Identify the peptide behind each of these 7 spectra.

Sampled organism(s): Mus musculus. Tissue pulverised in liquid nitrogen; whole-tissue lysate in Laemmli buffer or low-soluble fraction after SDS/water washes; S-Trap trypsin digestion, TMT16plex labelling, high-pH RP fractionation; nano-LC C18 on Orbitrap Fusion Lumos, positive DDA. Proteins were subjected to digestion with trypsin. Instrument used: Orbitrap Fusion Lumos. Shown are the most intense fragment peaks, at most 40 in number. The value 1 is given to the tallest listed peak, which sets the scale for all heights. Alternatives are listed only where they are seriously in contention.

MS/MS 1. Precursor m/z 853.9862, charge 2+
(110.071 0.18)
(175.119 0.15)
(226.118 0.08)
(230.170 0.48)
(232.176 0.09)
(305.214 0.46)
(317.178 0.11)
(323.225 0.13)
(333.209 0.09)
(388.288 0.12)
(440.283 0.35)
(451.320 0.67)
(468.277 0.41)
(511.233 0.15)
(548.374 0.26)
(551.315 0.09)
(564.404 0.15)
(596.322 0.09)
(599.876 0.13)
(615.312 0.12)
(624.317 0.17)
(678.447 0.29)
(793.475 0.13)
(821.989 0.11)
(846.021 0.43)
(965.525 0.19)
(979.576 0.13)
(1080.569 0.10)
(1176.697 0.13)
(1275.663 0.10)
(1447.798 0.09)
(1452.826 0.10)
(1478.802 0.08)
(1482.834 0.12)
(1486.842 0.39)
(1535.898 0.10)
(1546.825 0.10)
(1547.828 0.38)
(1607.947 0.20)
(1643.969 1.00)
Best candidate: (tmtpro)-YM(ox)LSVDNLK(tmtpro) - 99%
Chemical formula: C64[13C]14H129N13[15N]4O22S
Theoretical neutral mass: 1705.9570 Da
Bonds covered: 7 of 8
Organism: Mus musculus
Explained peaks:
(110.071 0.18) n/a
(175.119 0.15) n/a
(226.118 0.08) n/a
(230.170 0.48) n/a
(232.176 0.09) n/a
(305.214 0.46) whole tag
(317.178 0.11) n/a
(323.225 0.13) n/a
(333.209 0.09) n/a
(388.288 0.12) n/a
(440.283 0.35) a1
(451.320 0.67) y1
(468.277 0.41) b1
(511.233 0.15) n/a
(548.374 0.26) n/a
(551.315 0.09) b2-CH4SO
(564.404 0.15) y2
(596.322 0.09) n/a
(599.876 0.13) n/a
(615.312 0.12) b2
(624.317 0.17) n/a
(678.447 0.29) y3
(793.475 0.13) y4
(821.989 0.11) parent-CH4SO++
(846.021 0.43) n/a
(965.525 0.19) b6-CH4SO
(979.576 0.13) y6
(1080.569 0.10) n/a
(1176.697 0.13) n/a
(1275.663 0.10) n/a
(1447.798 0.09) n/a
(1452.826 0.10) n/a
(1478.802 0.08) n/a
(1482.834 0.12) n/a
(1486.842 0.39) n/a
(1535.898 0.10) n/a
(1546.825 0.10) n/a
(1547.828 0.38) n/a
(1607.947 0.20) n/a
(1643.969 1.00) n/a

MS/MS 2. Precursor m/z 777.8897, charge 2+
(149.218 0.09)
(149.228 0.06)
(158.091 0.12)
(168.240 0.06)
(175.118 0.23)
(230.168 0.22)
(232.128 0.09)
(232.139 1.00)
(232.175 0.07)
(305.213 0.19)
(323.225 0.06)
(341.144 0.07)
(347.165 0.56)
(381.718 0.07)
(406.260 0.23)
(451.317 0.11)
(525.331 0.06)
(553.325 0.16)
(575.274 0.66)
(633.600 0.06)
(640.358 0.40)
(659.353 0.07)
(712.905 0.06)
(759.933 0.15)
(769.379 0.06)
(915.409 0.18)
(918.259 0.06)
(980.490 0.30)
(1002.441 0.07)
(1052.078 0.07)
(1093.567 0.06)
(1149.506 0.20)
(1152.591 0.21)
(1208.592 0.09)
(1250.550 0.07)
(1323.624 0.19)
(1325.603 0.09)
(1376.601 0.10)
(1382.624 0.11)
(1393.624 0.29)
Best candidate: (tmtpro)-TFSPQDLDDGR - 99%
Chemical formula: C60[13C]7H104N16[15N]2O24
Theoretical neutral mass: 1553.7646 Da
Bonds covered: 8 of 10
Organism: Mus musculus
Explained peaks:
(149.218 0.09) n/a
(149.228 0.06) n/a
(158.091 0.12) y1-NH3
(168.240 0.06) n/a
(175.118 0.23) y1
(230.168 0.22) n/a
(232.128 0.09) n/a
(232.139 1.00) y2
(232.175 0.07) n/a
(305.213 0.19) whole tag
(323.225 0.06) n/a
(341.144 0.07) PQD internal
(347.165 0.56) y3
(381.718 0.07) n/a
(406.260 0.23) b1
(451.317 0.11) n/a
(525.331 0.06) a2
(553.325 0.16) b2
(575.274 0.66) y5
(633.600 0.06) n/a
(640.358 0.40) b3
(659.353 0.07) n/a
(712.905 0.06) n/a
(759.933 0.15) n/a
(769.379 0.06) n/a
(915.409 0.18) y8
(918.259 0.06) n/a
(980.490 0.30) b6
(1002.441 0.07) y9
(1052.078 0.07) n/a
(1093.567 0.06) b7
(1149.506 0.20) y10
(1152.591 0.21) n/a
(1208.592 0.09) b8
(1250.550 0.07) n/a
(1323.624 0.19) b9
(1325.603 0.09) n/a
(1376.601 0.10) n/a
(1382.624 0.11) n/a
(1393.624 0.29) n/a

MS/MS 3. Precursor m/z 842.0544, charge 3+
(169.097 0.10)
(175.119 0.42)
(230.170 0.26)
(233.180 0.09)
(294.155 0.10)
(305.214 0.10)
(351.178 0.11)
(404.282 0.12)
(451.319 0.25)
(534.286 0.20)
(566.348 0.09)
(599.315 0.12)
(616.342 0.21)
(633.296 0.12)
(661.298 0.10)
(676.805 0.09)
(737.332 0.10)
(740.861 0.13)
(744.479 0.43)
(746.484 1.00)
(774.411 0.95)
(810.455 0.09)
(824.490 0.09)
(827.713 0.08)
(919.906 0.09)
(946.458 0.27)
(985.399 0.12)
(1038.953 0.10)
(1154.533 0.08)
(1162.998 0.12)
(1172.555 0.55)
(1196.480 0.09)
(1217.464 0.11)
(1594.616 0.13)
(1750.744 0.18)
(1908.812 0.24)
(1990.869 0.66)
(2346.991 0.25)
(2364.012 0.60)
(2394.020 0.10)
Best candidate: [+304.2071]-GGDTGSGC[+45.9877]GPGRPEGDSAPAATTR - 90%
Organism: Mus musculus
Explained peaks:
(169.097 0.10) AP internal
(175.119 0.42) y1
(230.170 0.26) n/a
(233.180 0.09) n/a
(294.155 0.10) n/a
(305.214 0.10) whole tag
(351.178 0.11) n/a
(404.282 0.12) n/a
(451.319 0.25) n/a
(534.286 0.20) b3
(566.348 0.09) n/a
(599.315 0.12) y6-NH3
(616.342 0.21) y6
(633.296 0.12) n/a
(661.298 0.10) n/a
(676.805 0.09) b12++
(737.332 0.10) n/a
(740.861 0.13) n/a
(744.479 0.43) n/a
(746.484 1.00) n/a
(774.411 0.95) y8
(810.455 0.09) n/a
(824.490 0.09) n/a
(827.713 0.08) n/a
(919.906 0.09) n/a
(946.458 0.27) y10
(985.399 0.12) b8
(1038.953 0.10) b20++
(1154.533 0.08) y12-H2O
(1162.998 0.12) n/a
(1172.555 0.55) y12
(1196.480 0.09) n/a
(1217.464 0.11) n/a
(1594.616 0.13) n/a
(1750.744 0.18) b16
(1908.812 0.24) b18
(1990.869 0.66) y21
(2346.991 0.25) n/a
(2364.012 0.60) n/a
(2394.020 0.10) n/a

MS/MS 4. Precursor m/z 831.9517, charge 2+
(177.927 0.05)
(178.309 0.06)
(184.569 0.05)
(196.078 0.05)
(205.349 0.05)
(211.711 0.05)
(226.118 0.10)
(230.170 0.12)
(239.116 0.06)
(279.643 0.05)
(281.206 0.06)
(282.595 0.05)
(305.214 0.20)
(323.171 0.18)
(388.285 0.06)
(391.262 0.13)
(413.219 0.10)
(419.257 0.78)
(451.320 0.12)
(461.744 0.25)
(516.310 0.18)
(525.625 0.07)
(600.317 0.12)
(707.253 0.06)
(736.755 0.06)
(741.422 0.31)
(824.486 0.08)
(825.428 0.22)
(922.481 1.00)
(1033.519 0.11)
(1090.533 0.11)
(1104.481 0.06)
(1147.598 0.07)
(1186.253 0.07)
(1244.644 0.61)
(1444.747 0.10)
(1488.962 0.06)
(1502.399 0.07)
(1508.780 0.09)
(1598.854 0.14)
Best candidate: [+304.2071]-NPPQPPQC[+45.9877]K[+304.2071] - 90%
Organism: Mus musculus
Explained peaks:
(177.927 0.05) n/a
(178.309 0.06) n/a
(184.569 0.05) n/a
(196.078 0.05) n/a
(205.349 0.05) n/a
(211.711 0.05) n/a
(226.118 0.10) PQ internal
(230.170 0.12) n/a
(239.116 0.06) n/a
(279.643 0.05) n/a
(281.206 0.06) n/a
(282.595 0.05) n/a
(305.214 0.20) whole tag
(323.171 0.18) PPQ internal
(388.285 0.06) n/a
(391.262 0.13) a1
(413.219 0.10) y4++
(419.257 0.78) b1
(451.320 0.12) y1
(461.744 0.25) y5++
(516.310 0.18) b2
(525.625 0.07) n/a
(600.317 0.12) y2
(707.253 0.06) n/a
(736.755 0.06) n/a
(741.422 0.31) b4
(824.486 0.08) n/a
(825.428 0.22) y4
(922.481 1.00) y5
(1033.519 0.11) y6-NH3
(1090.533 0.11) n/a
(1104.481 0.06) n/a
(1147.598 0.07) y7
(1186.253 0.07) n/a
(1244.644 0.61) y8
(1444.747 0.10) n/a
(1488.962 0.06) n/a
(1502.399 0.07) n/a
(1508.780 0.09) n/a
(1598.854 0.14) n/a

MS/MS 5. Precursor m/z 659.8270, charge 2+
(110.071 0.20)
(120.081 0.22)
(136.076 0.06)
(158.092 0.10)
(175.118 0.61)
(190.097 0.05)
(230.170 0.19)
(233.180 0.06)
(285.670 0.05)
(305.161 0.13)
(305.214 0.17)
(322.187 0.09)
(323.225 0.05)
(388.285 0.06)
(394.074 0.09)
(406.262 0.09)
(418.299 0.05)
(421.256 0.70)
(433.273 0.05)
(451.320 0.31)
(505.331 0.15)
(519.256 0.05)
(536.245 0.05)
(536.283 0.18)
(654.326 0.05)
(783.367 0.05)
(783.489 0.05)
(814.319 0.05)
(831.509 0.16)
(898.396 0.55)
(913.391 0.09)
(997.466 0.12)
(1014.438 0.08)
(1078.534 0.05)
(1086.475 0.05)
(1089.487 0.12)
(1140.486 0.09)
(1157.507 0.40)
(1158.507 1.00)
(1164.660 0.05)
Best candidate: [+304.2071]-TVC[+45.9877]EDVFR - 90%
Organism: Mus musculus
Explained peaks:
(110.071 0.20) n/a
(120.081 0.22) imm F
(136.076 0.06) n/a
(158.092 0.10) y1-NH3
(175.118 0.61) y1
(190.097 0.05) n/a
(230.170 0.19) n/a
(233.180 0.06) n/a
(285.670 0.05) n/a
(305.161 0.13) y2-NH3
(305.214 0.17) whole tag
(322.187 0.09) y2
(323.225 0.05) n/a
(388.285 0.06) n/a
(394.074 0.09) C[+45.9877]ED internal
(406.262 0.09) b1
(418.299 0.05) n/a
(421.256 0.70) y3
(433.273 0.05) n/a
(451.320 0.31) n/a
(505.331 0.15) b2
(519.256 0.05) y4-NH3
(536.245 0.05) n/a
(536.283 0.18) y4
(654.326 0.05) b3
(783.367 0.05) b4
(783.489 0.05) n/a
(814.319 0.05) y6
(831.509 0.16) n/a
(898.396 0.55) b5
(913.391 0.09) y7
(997.466 0.12) b6
(1014.438 0.08) n/a
(1078.534 0.05) n/a
(1086.475 0.05) n/a
(1089.487 0.12) n/a
(1140.486 0.09) n/a
(1157.507 0.40) n/a
(1158.507 1.00) n/a
(1164.660 0.05) n/a

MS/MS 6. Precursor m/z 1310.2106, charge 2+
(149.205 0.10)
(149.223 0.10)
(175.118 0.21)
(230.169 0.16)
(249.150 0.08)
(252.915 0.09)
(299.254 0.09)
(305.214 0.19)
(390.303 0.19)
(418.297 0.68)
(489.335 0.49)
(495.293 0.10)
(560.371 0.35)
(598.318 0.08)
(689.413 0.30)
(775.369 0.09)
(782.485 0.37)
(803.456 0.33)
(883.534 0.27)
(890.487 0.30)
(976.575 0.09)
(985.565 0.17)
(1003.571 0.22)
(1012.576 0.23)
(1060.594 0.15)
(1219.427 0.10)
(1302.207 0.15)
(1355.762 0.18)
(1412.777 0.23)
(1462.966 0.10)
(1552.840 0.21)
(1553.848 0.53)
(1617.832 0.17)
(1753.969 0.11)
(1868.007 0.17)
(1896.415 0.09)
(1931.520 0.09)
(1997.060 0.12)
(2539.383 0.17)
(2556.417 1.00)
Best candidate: (tmtpro)-IAAENSIGM(ox)GPFVETPNALVIR - 99%
Chemical formula: C110[13C]7H192N28[15N]2O35S
Theoretical neutral mass: 2618.4063 Da
Bonds covered: 14 of 21
Organism: Mus musculus
Explained peaks:
(149.205 0.10) n/a
(149.223 0.10) n/a
(175.118 0.21) y1
(230.169 0.16) n/a
(249.150 0.08) n/a
(252.915 0.09) n/a
(299.254 0.09) n/a
(305.214 0.19) whole tag
(390.303 0.19) a1
(418.297 0.68) b1
(489.335 0.49) b2
(495.293 0.10) PNALV internal
(560.371 0.35) b3
(598.318 0.08) n/a
(689.413 0.30) b4
(775.369 0.09) n/a
(782.485 0.37) y7
(803.456 0.33) b5
(883.534 0.27) y8
(890.487 0.30) b6
(976.575 0.09) n/a
(985.565 0.17) b7-H2O
(1003.571 0.22) b7
(1012.576 0.23) y9
(1060.594 0.15) b8
(1219.427 0.10) n/a
(1302.207 0.15) n/a
(1355.762 0.18) y12
(1412.777 0.23) y13
(1462.966 0.10) n/a
(1552.840 0.21) y15-CH4SO
(1553.848 0.53) n/a
(1617.832 0.17) n/a
(1753.969 0.11) n/a
(1868.007 0.17) n/a
(1896.415 0.09) n/a
(1931.520 0.09) n/a
(1997.060 0.12) n/a
(2539.383 0.17) n/a
(2556.417 1.00) n/a

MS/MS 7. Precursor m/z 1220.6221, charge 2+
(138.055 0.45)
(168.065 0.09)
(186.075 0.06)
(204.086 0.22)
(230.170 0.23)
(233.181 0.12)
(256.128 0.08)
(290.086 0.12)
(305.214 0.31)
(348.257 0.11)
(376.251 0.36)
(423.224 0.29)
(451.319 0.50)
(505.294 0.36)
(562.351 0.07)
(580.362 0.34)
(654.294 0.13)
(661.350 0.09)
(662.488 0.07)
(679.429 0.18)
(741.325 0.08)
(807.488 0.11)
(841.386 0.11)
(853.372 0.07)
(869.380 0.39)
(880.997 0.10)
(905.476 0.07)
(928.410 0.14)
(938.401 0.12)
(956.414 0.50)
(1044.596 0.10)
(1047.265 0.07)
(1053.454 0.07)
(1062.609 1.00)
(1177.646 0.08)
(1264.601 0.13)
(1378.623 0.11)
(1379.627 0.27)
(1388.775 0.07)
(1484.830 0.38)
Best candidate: [+304.2071]-AEC[+45.9877]SQSPPLDPGTQVEK[+304.2071] - 90%
Organism: Mus musculus
Explained peaks:
(138.055 0.45) n/a
(168.065 0.09) n/a
(186.075 0.06) n/a
(204.086 0.22) n/a
(230.170 0.23) n/a
(233.181 0.12) n/a
(256.128 0.08) PGT internal
(290.086 0.12) n/a
(305.214 0.31) whole tag
(348.257 0.11) a1
(376.251 0.36) b1
(423.224 0.29) PPLD internal
(451.319 0.50) y1
(505.294 0.36) b2
(562.351 0.07) y2-H2O
(580.362 0.34) y2
(654.294 0.13) b3
(661.350 0.09) n/a
(662.488 0.07) n/a
(679.429 0.18) y3
(741.325 0.08) b4
(807.488 0.11) y4
(841.386 0.11) a5
(853.372 0.07) n/a
(869.380 0.39) b5
(880.997 0.10) n/a
(905.476 0.07) n/a
(928.410 0.14) n/a
(938.401 0.12) b6-H2O
(956.414 0.50) b6
(1044.596 0.10) y7-H2O
(1047.265 0.07) n/a
(1053.454 0.07) n/a
(1062.609 1.00) y7
(1177.646 0.08) y8
(1264.601 0.13) n/a
(1378.623 0.11) b10
(1379.627 0.27) n/a
(1388.775 0.07) n/a
(1484.830 0.38) y11